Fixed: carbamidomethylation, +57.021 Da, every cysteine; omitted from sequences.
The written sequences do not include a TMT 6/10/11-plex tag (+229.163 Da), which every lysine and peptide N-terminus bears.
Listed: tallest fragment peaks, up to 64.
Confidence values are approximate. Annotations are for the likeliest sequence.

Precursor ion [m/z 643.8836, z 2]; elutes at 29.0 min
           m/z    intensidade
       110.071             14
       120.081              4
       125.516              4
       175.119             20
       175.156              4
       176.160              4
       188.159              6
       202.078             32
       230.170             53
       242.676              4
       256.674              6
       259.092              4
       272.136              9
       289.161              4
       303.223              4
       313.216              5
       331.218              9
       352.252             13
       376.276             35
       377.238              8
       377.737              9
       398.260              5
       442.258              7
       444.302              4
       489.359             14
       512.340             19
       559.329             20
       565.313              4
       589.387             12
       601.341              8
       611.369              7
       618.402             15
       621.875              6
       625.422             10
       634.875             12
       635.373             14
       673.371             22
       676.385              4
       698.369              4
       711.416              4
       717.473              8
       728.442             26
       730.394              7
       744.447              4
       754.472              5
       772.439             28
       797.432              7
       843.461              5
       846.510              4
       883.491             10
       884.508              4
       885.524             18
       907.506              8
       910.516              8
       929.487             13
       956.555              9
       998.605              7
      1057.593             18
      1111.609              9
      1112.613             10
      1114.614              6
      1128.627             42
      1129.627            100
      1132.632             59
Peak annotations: 230.170 = intact tag, 772.439 = b5, 728.442 = y6, 673.371 = b4, 559.329 = b3, 175.119 = y1, 885.524 = b6, 635.373 = precursor-NH3²⁺, 634.875 = precursor-H2O²⁺, 331.218 = b1, 956.555 = y8, 272.136 = y2-NH3, 998.605 = b7, 843.461 = y7, 303.223 = a1, 289.161 = y2, 444.302 = b2, 711.416 = y6-NH3, 744.447 = a5
What it could be:
1) TLDNVLINR [0.99]
Modified residues: only the fixed ones
Chemical formula: C53[13C]4H100N15[15N]O17
Theoretical neutral mass: 1285.7557 Da
Explained intensity: 32%
Bond coverage: 8 of 8
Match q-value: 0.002
Protein match: Prevent-host-death protein (EU348_00995, A0A411DHI6)
Protein positions: 53-61
Stretches of unproven order: none

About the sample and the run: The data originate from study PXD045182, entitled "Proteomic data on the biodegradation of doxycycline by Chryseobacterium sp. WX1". The sample under study is from Chryseobacterium sp. P567. The sample: strain: WX1; material: cells; time: 24 h; medium: doxycycline degradation medium. The protein sample was treated with trypsin for digestion. Acquisition: HCD on Orbitrap Exploris 480.